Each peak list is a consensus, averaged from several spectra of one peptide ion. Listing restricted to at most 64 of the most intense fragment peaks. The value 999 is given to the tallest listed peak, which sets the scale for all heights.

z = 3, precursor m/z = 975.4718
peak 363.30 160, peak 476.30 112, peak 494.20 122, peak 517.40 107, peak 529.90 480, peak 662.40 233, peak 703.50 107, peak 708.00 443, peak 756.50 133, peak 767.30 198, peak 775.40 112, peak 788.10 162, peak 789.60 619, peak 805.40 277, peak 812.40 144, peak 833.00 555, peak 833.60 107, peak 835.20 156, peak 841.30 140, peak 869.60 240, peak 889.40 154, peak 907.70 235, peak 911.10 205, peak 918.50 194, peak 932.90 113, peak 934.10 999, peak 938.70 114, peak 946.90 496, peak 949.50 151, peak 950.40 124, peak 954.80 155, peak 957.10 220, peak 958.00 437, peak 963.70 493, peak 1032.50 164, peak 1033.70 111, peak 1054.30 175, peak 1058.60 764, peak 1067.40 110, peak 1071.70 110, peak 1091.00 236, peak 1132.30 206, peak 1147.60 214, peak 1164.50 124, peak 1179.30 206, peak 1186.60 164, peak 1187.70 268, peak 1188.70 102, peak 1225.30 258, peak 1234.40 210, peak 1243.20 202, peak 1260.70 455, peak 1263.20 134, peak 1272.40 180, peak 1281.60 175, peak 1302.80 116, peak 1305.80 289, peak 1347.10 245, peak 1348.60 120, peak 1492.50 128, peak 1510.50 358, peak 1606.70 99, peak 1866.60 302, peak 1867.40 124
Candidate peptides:
1) SINSDADDLTDLSYLNEPSVLDALSTR (secure)
Calculated monoisotopic mass: 2923.3935 Da; Matched intensity: 57%; Cleavages seen: 16 of 26; Source protein: Myosin-52 (myo52, O94477); Protein's organism: Schizosaccharomyces pombe; Order not shown by the fragments: S1-N3, S4-D5, A6-D7, L9-T10, P18-V20, D22-A23, S25-R27
Matched peaks:
934.10: b_17++
1058.60: y_10
789.60: y_14++
833.00: y_15++
946.90: y_17++
529.90: y_10++
1260.70: b_12
708.00: y_13++
1510.50: b_14
1305.80: y_24++
1187.70: y_11
1225.30: b_23++
869.60: b_16++
662.40: y_6
1147.60: b_11
1132.30: b_21++
1054.30: y_19++
1281.60: b_24++
1032.50: b_10
363.30: y_3
889.40: y_16++
812.40: b_15++
476.30: y_4
775.40: y_7
1033.70: b_10 M+1
517.40: b_5
703.50: b_7
1188.70: y_11 M+1

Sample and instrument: The sample derives from Schizosaccharomyces pombe. Fragmented using CID. Fragments were measured at unit resolution, so match them within 0.5 m/z.